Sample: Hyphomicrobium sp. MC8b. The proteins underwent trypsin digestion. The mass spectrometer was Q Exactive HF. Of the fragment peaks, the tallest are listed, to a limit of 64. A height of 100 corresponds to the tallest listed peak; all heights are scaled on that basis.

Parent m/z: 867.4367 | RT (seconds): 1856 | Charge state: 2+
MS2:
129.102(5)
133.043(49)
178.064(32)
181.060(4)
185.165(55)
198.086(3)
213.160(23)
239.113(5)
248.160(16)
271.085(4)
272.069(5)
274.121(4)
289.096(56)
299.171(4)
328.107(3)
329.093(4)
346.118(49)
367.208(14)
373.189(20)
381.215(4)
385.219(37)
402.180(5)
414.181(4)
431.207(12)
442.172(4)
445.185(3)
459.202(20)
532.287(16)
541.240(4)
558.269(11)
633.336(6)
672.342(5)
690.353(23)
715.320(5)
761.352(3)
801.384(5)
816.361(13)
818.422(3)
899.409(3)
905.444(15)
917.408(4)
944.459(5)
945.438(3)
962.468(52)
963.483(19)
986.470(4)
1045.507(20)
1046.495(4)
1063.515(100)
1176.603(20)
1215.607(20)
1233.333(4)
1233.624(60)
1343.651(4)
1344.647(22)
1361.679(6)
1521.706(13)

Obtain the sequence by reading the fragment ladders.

The precursor ion (m/z 867.4367, charge 2+) has a neutral mass of 1732.859 Da.

y series | from C-terminus | start H2O + H+ (19.018):
y2 248.160: +229.142 = a mass that would fit K + T
y3 385.219: +137.059 = H
y4 532.287: +147.068 = F
y5 633.336: +101.049 = T
y6 690.353: +57.017 = G
y7 818.422: +128.069 = Q
y8 905.444: +87.022 = S
y9 962.468: +57.024 = G
y10 1063.515: +101.047 = T
y11 1176.603: +113.088 = L/I
y12 1233.624: +57.021 = G
y13 1361.679: +128.055 = Q
y14 1521.706: +160.027 = C(+57.02)
Going from the last y ion to the whole peptide (MH+): 212.16 = a mass that would fit L/I + V

The b ladder begins at 1.007 (a proton) and is read from the N-terminus:
b2 213.160: +212.153 = a mass that would fit L/I + V
b3 373.189: +160.029 = C(+57.02)
b5 558.269: +185.080 = a mass that would fit A + N, or G + Q

Result: {212.153}C[Carbamidomethyl]QGLTGSQGTFH{229.142}, incomplete where a mass is shown. Read L as L or I.

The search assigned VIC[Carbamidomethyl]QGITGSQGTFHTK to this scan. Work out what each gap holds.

The gap of 212.153 is VI, calculated 212.152.
The gap of 229.142 is TK, calculated 229.143.
Calculated mass 1732.857 Da; observed 1732.859 Da.

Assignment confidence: near certain, 99%
Annotated peaks: y(1)-H2O at 129.10, imm(C(cam)) at 133.04, a(2) at 185.17, b(2) at 213.16, HT internal at 239.11, y(2) at 248.16, IC[Carbamidomethyl] internal at 274.12, C[Carbamidomethyl]Q internal at 289.10, QGI internal at 299.17, C[Carbamidomethyl]QG internal at 346.12, y(3)-H2O at 367.21, b(3) at 373.19, y(3) at 385.22, IC[Carbamidomethyl]Q internal at 402.18, IC[Carbamidomethyl]QG internal at 459.20, y(4) at 532.29, b(5)-NH3 at 541.24, b(5) at 558.27, y(5) at 633.34, y(6)-H2O at 672.34, y(6) at 690.35, y(14)++ at 761.35, y(7)-NH3 at 801.38, y(7) at 818.42, y(8) at 905.44, y(9)-H2O at 944.46, y(9)-NH3 at 945.44, y(9) at 962.47, y(10)-H2O at 1045.51, y(10)-NH3 at 1046.50, y(10) at 1063.52, y(11) at 1176.60, y(12)-H2O at 1215.61, y(12) at 1233.62, y(13)-NH3 at 1344.65, y(13) at 1361.68, y(14) at 1521.71